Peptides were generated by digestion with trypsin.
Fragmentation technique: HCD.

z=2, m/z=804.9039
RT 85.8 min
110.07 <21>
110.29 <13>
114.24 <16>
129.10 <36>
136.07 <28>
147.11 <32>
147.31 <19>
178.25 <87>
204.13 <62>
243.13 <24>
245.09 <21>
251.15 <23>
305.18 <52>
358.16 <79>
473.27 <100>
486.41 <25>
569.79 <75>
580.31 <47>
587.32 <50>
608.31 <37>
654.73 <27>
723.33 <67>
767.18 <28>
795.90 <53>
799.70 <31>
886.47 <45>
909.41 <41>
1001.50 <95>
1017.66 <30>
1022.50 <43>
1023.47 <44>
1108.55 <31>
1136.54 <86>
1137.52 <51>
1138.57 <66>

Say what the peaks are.
110.07 (immonium H), 129.10 (y1-H2O), 147.11 (y1), 204.13 (y2), 243.13 (b2), 251.15 (int LH), 305.18 (y3), 358.16 (b3), 473.27 (y5), 569.79 (y10^2), 580.31 (a5), 587.32 (y6), 608.31 (b5), 723.33 (b6), 795.90 (p-H2O^2), 886.47 (y8), 909.41 (b7), 1001.50 (y9), 1022.50 (b8), 1136.54 (b9), 1138.57 (y10)

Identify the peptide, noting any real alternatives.
IEDLHDWINPATGK (confidence 99%)

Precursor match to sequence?
From the calculated m/z, 804.9045, an error of -0.7 ppm follows.

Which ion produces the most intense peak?
What appears at m/z 473.27 is y5, namely the last 5 residues (PATGK), charge 1+.